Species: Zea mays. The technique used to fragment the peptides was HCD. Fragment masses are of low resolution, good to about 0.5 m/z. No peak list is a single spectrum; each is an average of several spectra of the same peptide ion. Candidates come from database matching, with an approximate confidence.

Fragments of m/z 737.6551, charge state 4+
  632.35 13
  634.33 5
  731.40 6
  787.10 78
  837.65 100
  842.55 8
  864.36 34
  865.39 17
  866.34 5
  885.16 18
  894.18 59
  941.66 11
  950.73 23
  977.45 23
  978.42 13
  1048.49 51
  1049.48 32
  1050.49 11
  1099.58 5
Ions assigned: y6 = 632.35; y7 +V = 731.40; y15++ = 787.10; y16++ +T = 837.65; y17++ +L = 894.18; y18++ +I = 950.73; b5 = 634.33; b7 +DD = 864.36; b8 +I = 977.45; b9 +A = 1048.49; y17-H2O++ = 885.16; y18-H2O++ = 941.66; b7 13C = 865.39; b8 13C = 978.42; b9 13C = 1049.48
Top hit: KTQYLDDIAILTGATVIRDEVGLSLDK
How sure: probable
Mods: none | Elemental formula: C130H219N33O44 | Theoretical neutral mass: 2946.5914 Da | Explained intensity: 94% | Residues the ladder does not order: K1-L5, G13-E20, G22-K27